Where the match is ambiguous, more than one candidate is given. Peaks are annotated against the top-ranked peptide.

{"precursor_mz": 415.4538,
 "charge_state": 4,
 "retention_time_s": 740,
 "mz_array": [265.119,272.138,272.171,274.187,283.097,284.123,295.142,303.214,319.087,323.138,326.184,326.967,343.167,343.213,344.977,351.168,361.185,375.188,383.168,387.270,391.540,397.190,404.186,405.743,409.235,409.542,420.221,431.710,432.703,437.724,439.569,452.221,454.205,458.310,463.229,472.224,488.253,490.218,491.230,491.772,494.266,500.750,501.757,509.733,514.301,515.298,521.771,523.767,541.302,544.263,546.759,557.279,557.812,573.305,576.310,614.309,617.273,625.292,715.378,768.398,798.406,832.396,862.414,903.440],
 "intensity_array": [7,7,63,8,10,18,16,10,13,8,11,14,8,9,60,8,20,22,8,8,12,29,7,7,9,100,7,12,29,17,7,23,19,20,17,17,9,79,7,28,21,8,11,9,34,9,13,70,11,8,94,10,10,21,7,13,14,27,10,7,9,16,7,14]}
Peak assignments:
m/z 514.301: y5
m/z 326.184: y6++ +H
m/z 521.771: y9++ +VEY
m/z 383.168: b4
m/z 454.205: b5 +A
m/z 617.273: b6 +Y
m/z 463.229: y8-H2O++
Peptide matches:
#1 TSHGAYVEYHPNGVK - good
Modifications: none
Error: +0.7 ppm
Bond coverage: 5 of 14
Measured neutral mass: 1657.786 Da
Residues the ladder does not order: T1-G4, V7-Y9, P11-K15

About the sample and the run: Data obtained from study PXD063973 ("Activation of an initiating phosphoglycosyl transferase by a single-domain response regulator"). Sampled organism(s): Myxococcus xanthus DK 1622. Conditions of this sample: strain: DK1622 background; material: cells. Peptides were generated by digestion with trypsin. MS2 spectra: HCD, acquired on Orbitrap Exploris 480.